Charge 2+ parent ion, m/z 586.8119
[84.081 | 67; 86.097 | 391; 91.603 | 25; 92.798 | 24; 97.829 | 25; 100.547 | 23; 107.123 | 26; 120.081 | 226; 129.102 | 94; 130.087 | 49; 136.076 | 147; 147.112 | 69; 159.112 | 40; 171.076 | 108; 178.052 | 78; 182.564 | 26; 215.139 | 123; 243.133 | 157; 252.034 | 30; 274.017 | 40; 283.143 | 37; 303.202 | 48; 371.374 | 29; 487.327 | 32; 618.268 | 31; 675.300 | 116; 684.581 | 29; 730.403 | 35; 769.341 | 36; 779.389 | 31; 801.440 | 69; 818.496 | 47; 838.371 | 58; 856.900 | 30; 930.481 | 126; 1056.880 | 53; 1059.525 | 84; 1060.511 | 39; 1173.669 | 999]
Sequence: IEEANEALK[Formyl]K (confidence 90%)
Elemental formula: C50H85N13O19
Calculated monoisotopic mass: 1171.6085 Da
Mass error: +0.7 ppm
Cleavages seen: 7 of 9
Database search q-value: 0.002
Source protein: Small ribosomal subunit protein uS2 (rpsB, A5FJG9)
Protein positions: 51-60
Species: Flavobacterium johnsoniae
Neutral mass: 1171.609 Da
What each peak is:
mz,ion
86.097,imm. L/I
243.133,b2
930.481,y8
215.139,a2
129.102,y1-H2O
1059.525,y9
147.112,y1
801.440,y7
84.081,imm. K-NH3
130.087,y1-NH3
303.202,y2
730.403,y6
487.327,y4

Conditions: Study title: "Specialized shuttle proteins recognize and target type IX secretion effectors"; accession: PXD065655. Material from Flavobacterium johnsoniae was analysed. The sample: strain: CJ1827 (streptomycin-resistant derivative of ATCC 17061); material: cell lysate; medium: Casitone Yeast Extract (CYE); extract: anti-GFP co-immunoprecipitation after DSSO cross-linking. The digestion used trypsin. Data were collected on Q Exactive Plus. The peak lists were processed by MaxQuant, which moves fragments of known charge to their 1+ m/z.